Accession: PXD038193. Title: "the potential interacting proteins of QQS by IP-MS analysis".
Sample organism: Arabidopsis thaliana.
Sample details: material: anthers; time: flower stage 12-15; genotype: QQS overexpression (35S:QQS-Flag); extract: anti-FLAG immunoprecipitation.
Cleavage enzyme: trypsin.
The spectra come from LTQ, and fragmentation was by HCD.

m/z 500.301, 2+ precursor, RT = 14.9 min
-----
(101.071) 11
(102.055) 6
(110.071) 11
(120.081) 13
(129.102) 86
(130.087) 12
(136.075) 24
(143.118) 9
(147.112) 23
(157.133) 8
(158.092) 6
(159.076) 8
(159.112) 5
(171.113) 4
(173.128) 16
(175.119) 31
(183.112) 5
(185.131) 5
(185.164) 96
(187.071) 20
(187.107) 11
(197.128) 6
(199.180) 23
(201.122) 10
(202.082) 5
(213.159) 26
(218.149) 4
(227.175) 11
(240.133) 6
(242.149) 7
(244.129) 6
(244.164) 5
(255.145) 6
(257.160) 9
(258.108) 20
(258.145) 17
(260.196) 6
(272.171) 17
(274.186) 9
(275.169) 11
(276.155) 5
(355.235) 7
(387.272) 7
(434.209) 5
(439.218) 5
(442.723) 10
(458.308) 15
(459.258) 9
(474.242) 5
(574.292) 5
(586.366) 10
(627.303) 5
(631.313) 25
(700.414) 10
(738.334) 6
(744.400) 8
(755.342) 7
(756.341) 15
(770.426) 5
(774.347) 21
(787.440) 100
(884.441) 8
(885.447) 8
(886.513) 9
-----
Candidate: LVSNQAIVR, 0.99
PTMs: none
Elemental formula: C43H78N14O13
Calculated monoisotopic mass: 998.5873 Da
Matched intensity: 37%
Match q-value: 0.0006
Stretches of unproven order: none
Fragment matches:
- 101.071: Q immonium
- 158.092: y(1)-NH3
- 175.119: y(1)
- 185.164: a(2)
- 213.159: b(2)
- 257.160: y(2)-NH3
- 274.186: y(2)
- 387.272: y(3)
- 458.308: y(4)
- 586.366: y(5)
- 700.414: y(6)
- 787.440: y(7)
- 886.513: y(8)